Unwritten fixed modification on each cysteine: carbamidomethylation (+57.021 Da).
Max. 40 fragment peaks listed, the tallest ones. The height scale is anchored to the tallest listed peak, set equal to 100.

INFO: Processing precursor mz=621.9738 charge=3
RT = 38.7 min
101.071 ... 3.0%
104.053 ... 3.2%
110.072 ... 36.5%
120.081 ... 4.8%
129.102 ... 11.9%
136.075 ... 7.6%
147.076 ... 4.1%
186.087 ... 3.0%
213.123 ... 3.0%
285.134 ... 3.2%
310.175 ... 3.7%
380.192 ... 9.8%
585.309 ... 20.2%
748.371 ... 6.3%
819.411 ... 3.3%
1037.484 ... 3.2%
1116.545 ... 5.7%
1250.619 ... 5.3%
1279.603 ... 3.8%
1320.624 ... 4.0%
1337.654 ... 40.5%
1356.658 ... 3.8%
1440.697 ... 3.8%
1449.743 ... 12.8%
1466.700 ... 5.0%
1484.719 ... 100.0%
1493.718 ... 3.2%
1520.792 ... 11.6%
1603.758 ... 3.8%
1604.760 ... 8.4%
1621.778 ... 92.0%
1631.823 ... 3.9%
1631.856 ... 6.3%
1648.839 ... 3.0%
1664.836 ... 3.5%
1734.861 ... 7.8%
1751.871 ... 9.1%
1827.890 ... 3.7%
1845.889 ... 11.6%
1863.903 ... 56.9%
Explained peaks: y1 at 147.076; y6 at 585.309; y7 at 748.371; y8 at 819.411; y12 at 1250.619; y13 at 1337.654; y14 at 1484.719; y15 at 1621.778; y16 at 1734.861; b3 at 380.192; b10 at 1116.545; b11 at 1279.603; y13-NH3 at 1320.624; y14-H2O at 1466.700; y15-H2O at 1603.758; y15-NH3 at 1604.760; p at 1863.903; internal HF at 285.134; Q immonium at 101.071; H immonium at 110.072; F immonium at 120.081; Y immonium at 136.075
Proposed sequence: [+42.0106]-SIHFSSRSTAYPGRGAQ [99%]
Calculated monoisotopic mass: 1862.9024 Da
Backbone bonds with an ion: 9 of 16
Source protein: Keratin, type II cytoskeletal 7 (Krt7, Q9DCV7)
Observed mass: 1862.900 Da

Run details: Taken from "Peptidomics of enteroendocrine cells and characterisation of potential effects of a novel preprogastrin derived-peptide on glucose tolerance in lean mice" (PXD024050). Material from Mus musculus was analysed. No protease was added before measurement. Tandem mass spectra were obtained on Q Exactive.